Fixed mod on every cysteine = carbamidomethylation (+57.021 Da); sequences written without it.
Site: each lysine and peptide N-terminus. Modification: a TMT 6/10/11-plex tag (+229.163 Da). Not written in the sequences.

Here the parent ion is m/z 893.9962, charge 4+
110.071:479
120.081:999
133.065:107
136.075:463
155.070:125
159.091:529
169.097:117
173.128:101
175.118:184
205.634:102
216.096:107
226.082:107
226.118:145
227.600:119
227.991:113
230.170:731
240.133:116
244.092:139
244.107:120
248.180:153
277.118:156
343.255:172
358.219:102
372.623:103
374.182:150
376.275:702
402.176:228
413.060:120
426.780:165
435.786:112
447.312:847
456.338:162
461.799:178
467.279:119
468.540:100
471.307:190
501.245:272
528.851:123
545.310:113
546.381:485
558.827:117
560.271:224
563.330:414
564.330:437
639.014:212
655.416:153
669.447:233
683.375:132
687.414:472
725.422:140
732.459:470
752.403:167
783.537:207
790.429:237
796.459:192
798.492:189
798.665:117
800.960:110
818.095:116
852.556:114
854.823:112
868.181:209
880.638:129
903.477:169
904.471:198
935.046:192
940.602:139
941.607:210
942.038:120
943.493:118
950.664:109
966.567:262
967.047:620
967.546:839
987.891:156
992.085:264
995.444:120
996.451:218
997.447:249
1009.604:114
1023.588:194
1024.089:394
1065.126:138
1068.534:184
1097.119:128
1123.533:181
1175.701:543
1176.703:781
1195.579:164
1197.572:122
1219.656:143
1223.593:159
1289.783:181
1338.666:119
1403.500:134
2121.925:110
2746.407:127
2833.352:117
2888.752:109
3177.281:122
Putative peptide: LIINDAM(ox)KPFSLDIFEDQLYWVAK
Chance of being right: 0.90
PTMs: oxidation on M7
Calculated monoisotopic mass: 3571.9609 Da
Precursor mass error: -1.5 ppm
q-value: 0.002
Source protein: Low-density lipoprotein receptor-related protein 2 (Lrp2, A2ARV4)
Neutral mass: 3571.956 Da
Order not fixed by the main ion series: I3-D5, A6-K8, P9-D13, E16-Y20
Fragment assignments: 120.081 is immonium F; 136.075 is immonium Y; 159.091 is immonium W; 230.170 is tag ion; 343.255 is b1; 358.219 is y4-NH3++; 376.275 is y1; 447.312 is y2; 456.338 is b2; 546.381 is y3; 560.271 is int. PFSLD; 687.414 is b8++; 732.459 is y4; 798.492 is b5; 800.960 is b10-NH3++; 967.047 is b13++; 967.546 is b13++ M+1; 1023.588 is b14++; 1024.089 is b14++ M+1; 1097.119 is b15++

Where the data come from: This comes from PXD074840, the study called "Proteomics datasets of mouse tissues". The sample comes from Mus musculus. Experimental condition: strain: C57BL/6N; sex: male and female mixed in TMT set. The proteins had been digested by trypsin. The peptide ions were fragmented by HCD; the mass spectrometer was Orbitrap Exploris 240.